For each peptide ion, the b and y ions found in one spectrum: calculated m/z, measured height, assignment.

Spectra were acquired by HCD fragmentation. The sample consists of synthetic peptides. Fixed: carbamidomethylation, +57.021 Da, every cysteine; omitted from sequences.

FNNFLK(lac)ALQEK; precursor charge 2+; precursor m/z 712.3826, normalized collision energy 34
	147.113 (14) "y1"
	262.119 (93) "b2"
	276.155 (20) "y2"
	376.162 (50) "b3"
	404.214 (31) "y3"
	451.271 (5) "y7++"
	517.298 (44) "y4"
	523.230 (10) "b4"
	588.335 (81) "y5"
	636.314 (3) "b5"
	788.451 (100) "y6"
	836.430 (2) "b6"
	901.535 (83) "y7"
	907.467 (1) "b7"
	1048.604 (40) "y8"
	1162.647 (37) "y9"
	1276.690 (6) "y10"

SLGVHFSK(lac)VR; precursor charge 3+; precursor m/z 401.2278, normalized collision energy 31
	175.119 (39) "y1"
	201.123 (25) "b2"
	247.640 (1) "b5++"
	258.145 (3) "b3"
	274.187 (3) "y2"
	281.171 (1) "y4++"
	321.174 (1) "b6++"
	354.706 (1) "y5++"
	364.690 (1) "b7++"
	423.235 (100) "y6++"
	472.769 (8) "y7++"
	474.303 (6) "y3"
	494.272 (2) "b5"
	501.280 (82) "y8++"
	514.282 (1) "b9++"
	557.822 (15) "y9++"
	561.336 (40) "y4"
	708.404 (70) "y5"
	728.373 (1) "b7"
	845.463 (10) "y6"

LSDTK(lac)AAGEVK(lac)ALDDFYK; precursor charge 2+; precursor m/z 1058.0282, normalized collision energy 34
	147.113 (50) "y1"
	201.123 (49) "b2"
	310.176 (67) "y2"
	316.150 (14) "b3"
	417.198 (45) "b4"
	457.245 (46) "y3"
	572.271 (68) "y4"
	617.314 (20) "b5"
	687.298 (57) "y5"
	800.383 (70) "y6"
	871.420 (93) "y7"
	1071.536 (85) "y8"
	1170.604 (43) "y9"
	1299.647 (23) "y10"
	1356.668 (100) "y11"
	1427.705 (81) "y12"
	1498.742 (80) "y13"

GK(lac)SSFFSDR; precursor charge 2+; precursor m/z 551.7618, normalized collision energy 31
	175.119 (21) "y1"
	258.145 (40) "b2"
	262.627 (1) "y4++"
	290.142 (3) "b5++"
	290.146 (3) "y2"
	336.161 (1) "y5++"
	345.177 (13) "b3"
	377.178 (11) "y3"
	423.193 (1) "y7++"
	523.251 (1) "y8++"
	524.246 (16) "y4"
	671.315 (12) "y5"
	726.346 (1) "b6"
	758.347 (31) "y6"
	845.379 (100) "y7"

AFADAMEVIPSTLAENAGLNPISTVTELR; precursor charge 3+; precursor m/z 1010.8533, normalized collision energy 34
	175.119 (13) "y1"
	219.113 (10) "b2"
	288.203 (20) "y2"
	290.150 (4) "b3"
	405.177 (10) "b4"
	417.246 (5) "y3"
	476.214 (8) "b5"
	508.293 (4) "y9++"
	518.293 (13) "y4"
	607.254 (6) "b6"
	617.362 (8) "y5"
	718.409 (10) "y6"
	736.297 (13) "b7"
	805.441 (33) "y7"
	835.365 (17) "b8"
	918.525 (8) "y8"
	948.450 (9) "b9"
	1015.578 (100) "y9"
	1042.055 (2) "y20++"
	1129.621 (52) "y10"
	1233.582 (1) "b12"
	1242.705 (10) "y11"
	1299.727 (40) "y12"
	1370.764 (12) "y13"
	1484.807 (11) "y14"
	1613.849 (8) "y15"
	1684.886 (5) "y16"

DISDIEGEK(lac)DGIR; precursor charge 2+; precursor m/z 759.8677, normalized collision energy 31
	175.119 (29) "y1"
	229.118 (86) "b2"
	288.203 (7) "y2"
	316.150 (28) "b3"
	345.224 (47) "y3"
	395.209 (2) "y6++"
	423.719 (1) "y7++"
	431.177 (53) "b4"
	460.251 (18) "y4"
	488.241 (3) "y8++"
	544.261 (10) "b5"
	544.783 (2) "y9++"
	616.270 (1) "b11++"
	645.812 (2) "y11++"
	660.367 (19) "y5"
	672.812 (1) "b12++"
	673.304 (3) "b6"
	730.325 (1) "b7"
	789.410 (16) "y6"
	846.432 (87) "y7"
	859.368 (3) "b8"
	975.474 (100) "y8"
	1059.484 (1) "b9"
	1088.558 (23) "y9"
	1203.585 (13) "y10"
	1290.617 (29) "y11"

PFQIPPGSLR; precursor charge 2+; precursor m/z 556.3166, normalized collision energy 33
	175.119 (11) "y1"
	245.128 (19) "b2"
	265.158 (1) "y5++"
	288.203 (1) "y2"
	313.685 (8) "y6++"
	373.187 (54) "b3"
	432.257 (3) "y4"
	486.271 (5) "b4"
	529.309 (7) "y5"
	626.362 (100) "y6"
	739.446 (21) "y7"
	867.505 (24) "y8"
	1014.573 (12) "y9"

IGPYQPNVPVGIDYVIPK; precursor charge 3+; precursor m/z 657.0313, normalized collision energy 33
	147.113 (34) "y1"
	171.113 (15) "b2"
	244.166 (100) "y2"
	268.166 (9) "b3"
	357.250 (20) "y3"
	424.250 (8) "y7++"
	431.229 (10) "b4"
	456.318 (7) "y4"
	550.821 (19) "y10++"
	559.287 (39) "b5"
	619.381 (7) "y5"
	656.340 (6) "b6"
	734.408 (16) "y6"
	770.383 (34) "b7"
	847.492 (10) "y7"
	869.452 (57) "b8"
	904.514 (54) "y8"
	1003.582 (16) "y9"
	1100.635 (55) "y10"
	1122.594 (7) "b11"

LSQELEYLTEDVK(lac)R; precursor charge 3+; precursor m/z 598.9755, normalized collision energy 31
	175.119 (35) "y1"
	201.123 (16) "b2"
	237.655 (4) "y3++"
	295.169 (2) "y4++"
	329.182 (10) "b3"
	359.690 (1) "y5++"
	375.235 (21) "y2"
	410.214 (8) "y6++"
	458.225 (21) "b4"
	474.303 (34) "y3"
	548.288 (1) "y8++"
	571.309 (6) "b5"
	589.330 (71) "y4"
	669.351 (1) "y10++"
	700.351 (22) "b6"
	718.373 (60) "y5"
	733.872 (2) "y11++"
	819.421 (100) "y6"
	863.415 (20) "b7"
	976.499 (4) "b8"
	1077.546 (7) "b9"
	1095.568 (5) "y8"
	1206.589 (2) "b10"
	1224.611 (1) "y9"
	1337.695 (1) "y10"

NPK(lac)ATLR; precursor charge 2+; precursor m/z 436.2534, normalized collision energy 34
	175.119 (25) "y1"
	212.103 (2) "b2"
	288.203 (10) "y2"
	330.706 (2) "y5++"
	379.232 (54) "y6++"
	389.251 (23) "y3"
	412.219 (4) "b3"
	460.288 (100) "y4"
	483.256 (1) "b4"
	584.304 (2) "b5"
	660.404 (43) "y5"
	757.457 (14) "y6"

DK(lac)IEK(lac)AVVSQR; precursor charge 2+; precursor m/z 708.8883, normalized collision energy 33
	175.119 (18) "y1"
	303.178 (8) "y2"
	316.150 (99) "b2"
	390.210 (44) "y3"
	429.234 (26) "b3"
	489.278 (36) "y4"
	514.287 (2) "b8++"
	558.277 (6) "b4"
	588.346 (30) "y5"
	659.383 (57) "y6"
	758.393 (4) "b5"
	829.430 (5) "b6"
	859.500 (44) "y7"
	928.499 (1) "b7"
	988.542 (100) "y8"
	1101.626 (69) "y9"

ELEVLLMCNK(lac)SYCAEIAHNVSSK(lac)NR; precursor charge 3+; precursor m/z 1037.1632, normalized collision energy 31
	175.119 (23) "y1"
	243.134 (66) "b2"
	289.162 (5) "y2"
	372.177 (99) "b3"
	471.245 (100) "b4"
	489.278 (3) "y3"
	507.260 (1) "y8++"
	542.778 (7) "y9++"
	576.310 (16) "y4"
	584.329 (60) "b5"
	599.320 (9) "y10++"
	663.342 (34) "y5"
	663.842 (14) "y11++"
	695.341 (1) "b11++"
	697.413 (26) "b6"
	762.410 (30) "y6"
	828.454 (9) "b7"
	860.907 (1) "y14++"
	876.453 (36) "y7"
	988.484 (3) "b8"
	1013.512 (45) "y8"
	1084.549 (36) "y9"
	1197.633 (17) "y10"
	1263.580 (2) "y20++"
	1267.590 (8) "b21++"
	1302.643 (1) "b10"
	1326.676 (3) "y11"
	1397.713 (10) "y12"
	1434.178 (5) "y23++"
	1557.744 (1) "y13"
	1720.807 (1) "y14"